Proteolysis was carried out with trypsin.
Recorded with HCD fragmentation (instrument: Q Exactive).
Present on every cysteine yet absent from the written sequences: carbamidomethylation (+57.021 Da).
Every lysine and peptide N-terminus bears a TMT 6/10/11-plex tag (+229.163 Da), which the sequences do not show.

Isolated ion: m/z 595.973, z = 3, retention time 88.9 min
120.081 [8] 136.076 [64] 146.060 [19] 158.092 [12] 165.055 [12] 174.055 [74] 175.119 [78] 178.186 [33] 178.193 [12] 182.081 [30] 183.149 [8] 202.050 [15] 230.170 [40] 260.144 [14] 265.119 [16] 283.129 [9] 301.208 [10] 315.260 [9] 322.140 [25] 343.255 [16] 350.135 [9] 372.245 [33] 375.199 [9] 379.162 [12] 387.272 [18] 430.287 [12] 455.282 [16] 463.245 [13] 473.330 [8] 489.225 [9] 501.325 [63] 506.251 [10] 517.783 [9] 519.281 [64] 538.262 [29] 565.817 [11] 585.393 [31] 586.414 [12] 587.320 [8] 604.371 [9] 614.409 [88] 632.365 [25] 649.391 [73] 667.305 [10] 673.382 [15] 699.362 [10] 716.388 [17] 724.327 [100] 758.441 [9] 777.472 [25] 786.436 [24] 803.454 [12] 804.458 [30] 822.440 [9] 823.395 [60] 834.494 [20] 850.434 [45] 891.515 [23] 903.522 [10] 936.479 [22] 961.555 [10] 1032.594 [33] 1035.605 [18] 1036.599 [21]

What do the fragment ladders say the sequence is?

The precursor ion (m/z 595.973, charge 3+) has a neutral mass of 1784.897 Da.

In the y series, reading runs from the C-terminus and begins at water plus a proton (19.018):
y1 175.119: +156.101 = R
y3 375.199: +200.080 = a gap (could be A + E, in either order)
y4 538.262: +163.063 = Y
y5 667.305: +129.043 = E
y6 724.327: +57.022 = G
y7 823.395: +99.068 = V
y8 936.479: +113.084 = L/I
Whole peptide (MH+) minus the last y ion: 849.43 = a gap, left open

In the b series, reading runs from the N-terminus and begins at a proton (1.007):
b1 301.208: +300.201 = A with the terminal +229.16
b2 372.245: +71.037 = A
b3 519.281: +147.036 = M(+15.99)
b4 632.365: +113.084 = L/I
b(n) 850.434: +218.069 = a gap (could be A + M(+15.99), or M + S, in either order)

Putting the steps together: AAM(ox)L<gap 218.069>LVGEY<gap 200.080>R. This is not a full sequence. Any L could be I.

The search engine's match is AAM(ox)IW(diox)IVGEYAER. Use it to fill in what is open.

218.069 = W(diox) (calculated 218.069)
200.080 = AE (calculated 200.080)
Total: 1784.897 Da calculated, 1784.897 Da from the precursor.

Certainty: 0.90
What each peak is: 724.327 [y6] | 175.119 [y1] | 519.281 [b3] | 136.076 [Y immonium] | 823.395 [y7] | 850.434 [b5] | 230.170 [cleaved tag] | 372.245 [b2] | 538.262 [y4] | 632.365 [b4] | 786.436 [b5-CH4SO] | 936.479 [y8] | 455.282 [b3-CH4SO] | 158.092 [y1-NH3] | 301.208 [b1] | 667.305 [y5] | 350.135 [int. GEY] | 375.199 [y3] | 604.371 [a4] | 822.440 [a5]